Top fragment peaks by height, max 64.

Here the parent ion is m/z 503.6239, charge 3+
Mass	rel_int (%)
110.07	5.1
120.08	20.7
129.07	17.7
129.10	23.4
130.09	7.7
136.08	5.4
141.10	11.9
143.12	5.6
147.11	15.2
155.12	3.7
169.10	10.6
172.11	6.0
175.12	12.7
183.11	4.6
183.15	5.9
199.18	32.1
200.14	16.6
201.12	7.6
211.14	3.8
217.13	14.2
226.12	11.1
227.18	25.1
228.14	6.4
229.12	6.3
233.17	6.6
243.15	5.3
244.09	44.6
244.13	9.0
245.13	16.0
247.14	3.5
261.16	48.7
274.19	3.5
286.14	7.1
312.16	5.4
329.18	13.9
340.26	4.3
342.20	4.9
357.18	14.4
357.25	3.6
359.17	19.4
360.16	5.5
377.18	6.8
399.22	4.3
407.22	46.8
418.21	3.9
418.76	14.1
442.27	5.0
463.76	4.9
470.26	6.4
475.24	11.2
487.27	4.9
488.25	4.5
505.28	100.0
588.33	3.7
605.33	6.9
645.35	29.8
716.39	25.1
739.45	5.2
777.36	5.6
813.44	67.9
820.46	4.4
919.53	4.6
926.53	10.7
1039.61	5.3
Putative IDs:
* AGDLIILPAGIYHR	99%
PTMs: none
Chemical formula: C70H113N19O18
Calculated mass: 1507.8511 Da
Mass error: -0.8 ppm
Bond coverage: 11 of 13
Measured neutral mass: 1507.850 Da
Order not fixed by the main ion series: A1-G2, Y12-H13
Fragment annotation: y1+ 175.12, y3+ 475.24, y4+ 588.33, y5+ 645.35, y6+ 716.39, y7+ 813.44, y7++ 407.22, y8+ 926.53, y8++ 463.76, y9+ 1039.61, b2+ 129.07, b3+ 244.09, b4+ 357.18, b5+ 470.26, a4+ 329.18, a5+ 442.27, int(PAG) 226.12, int(GDL) 286.14, int(LII) 340.26, int(DLI) 342.20, int(GDLI) 399.22, imm. H 110.07, imm. Y 136.08

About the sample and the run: Digestion protease: trypsin. The fragments were produced by HCD.